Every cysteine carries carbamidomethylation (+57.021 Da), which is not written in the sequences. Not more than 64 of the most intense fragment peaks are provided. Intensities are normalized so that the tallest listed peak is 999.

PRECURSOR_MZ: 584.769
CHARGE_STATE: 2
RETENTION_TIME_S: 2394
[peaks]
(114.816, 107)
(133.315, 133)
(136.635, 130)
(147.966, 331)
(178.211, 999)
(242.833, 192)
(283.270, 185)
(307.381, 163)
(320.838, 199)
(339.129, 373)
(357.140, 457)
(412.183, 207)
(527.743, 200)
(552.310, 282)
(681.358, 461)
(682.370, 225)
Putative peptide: (pyro)-QTSGMEYK(gg)K
Match probability: 55%
Next best: (pyro)-QTSGMEYKK(gg) 35%
The site of the modification is ambiguous.
Peak annotations (top candidate):
  339.13 b4-H2O
  357.14 b4
  552.31 y3
  681.36 y4

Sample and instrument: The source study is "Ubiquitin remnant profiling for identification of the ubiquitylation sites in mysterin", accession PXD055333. The sample was obtained from Homo sapiens. Experimental condition: strain: HEK293T; material: cells; genotype: mysterin RING finger and RZ finger mutant (H4014N/H4509A) overexpression; extract: K-ε-GG ubiquitin remnant peptide enrichment. The digesting enzyme was trypsin. Precursors were fragmented using HCD; instrument: Orbitrap Fusion Lumos.